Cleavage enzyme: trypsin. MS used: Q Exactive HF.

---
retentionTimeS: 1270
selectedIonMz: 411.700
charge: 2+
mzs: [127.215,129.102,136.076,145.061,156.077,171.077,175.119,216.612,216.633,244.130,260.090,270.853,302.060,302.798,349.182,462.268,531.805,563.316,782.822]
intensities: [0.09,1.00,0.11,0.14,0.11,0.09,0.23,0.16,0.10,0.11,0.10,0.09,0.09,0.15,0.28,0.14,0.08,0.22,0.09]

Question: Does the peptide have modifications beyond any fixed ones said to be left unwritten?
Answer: No, none.

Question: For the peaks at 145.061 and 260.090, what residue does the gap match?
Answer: gap=115.029; residue=aspartate (D); residue mass=115.027

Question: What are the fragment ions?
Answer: y(1)+ +R (175.119) | y(3)+ +SS (349.182) | y(4)+ +I (462.268) | y(5)+ +T (563.316) | b(2)+ +SG (145.061) | b(3)+ +D (260.090)

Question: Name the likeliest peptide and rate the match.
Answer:
#1 SGDTISSR (near certain, 99%)

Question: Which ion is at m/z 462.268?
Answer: It is y(4)+ at m/z 462.268: the last 4 residues (ISSR), charge 1+.

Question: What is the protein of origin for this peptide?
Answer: 60S ribosomal protein L30-2 (IFM46972_02515, A0A8H3N8I1, Aspergillus udagawae), residues 8 to 15 (other genes whose proteins hold it: 2).